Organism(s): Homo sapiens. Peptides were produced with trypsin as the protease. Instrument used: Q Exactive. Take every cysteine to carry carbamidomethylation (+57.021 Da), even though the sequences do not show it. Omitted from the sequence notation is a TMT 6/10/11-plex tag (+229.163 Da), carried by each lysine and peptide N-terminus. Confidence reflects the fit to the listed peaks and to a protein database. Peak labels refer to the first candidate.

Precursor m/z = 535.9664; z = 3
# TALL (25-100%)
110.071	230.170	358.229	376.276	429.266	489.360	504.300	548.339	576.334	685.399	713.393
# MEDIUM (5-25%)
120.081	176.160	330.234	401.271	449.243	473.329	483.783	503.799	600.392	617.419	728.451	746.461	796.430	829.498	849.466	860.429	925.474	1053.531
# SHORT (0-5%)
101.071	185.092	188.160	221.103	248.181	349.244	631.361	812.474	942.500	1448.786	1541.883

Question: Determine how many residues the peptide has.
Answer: 9 residues in total.

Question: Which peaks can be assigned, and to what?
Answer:
376.28 → y1 +K
489.36 → y2 +L
617.42 → y3 +Q
746.46 → y4 +E
358.23 → b1 +Q
429.27 → b2 +A
576.33 → b3 +F
713.39 → b4 +H
860.43 → b5 +M(ox)
600.39 → y3-NH3
728.45 → y4-H2O
829.50 → y5-CH4SO
796.43 → b5-CH4SO
925.47 → b6-CH4SO
1053.53 → b7-CH4SO
330.23 → a1
401.27 → a2
548.34 → a3
685.40 → a4
101.07 → Q immonium
110.07 → H immonium
120.08 → F immonium
230.17 → whole tag

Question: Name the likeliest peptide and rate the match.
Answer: QAFHM(ox)EQLK
P(correct): 99%

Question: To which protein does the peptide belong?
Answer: SWI/SNF complex subunit SMARCC2 (SMARCC2, Q8TAQ2), residues 932 to 940.

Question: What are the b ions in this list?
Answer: b1, b2, b3, b4 and b5.

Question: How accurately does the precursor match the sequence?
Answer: Since the calculated m/z is 535.9656, the error works out to +1.4 ppm.

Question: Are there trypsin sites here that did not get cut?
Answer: Missed sites: 0.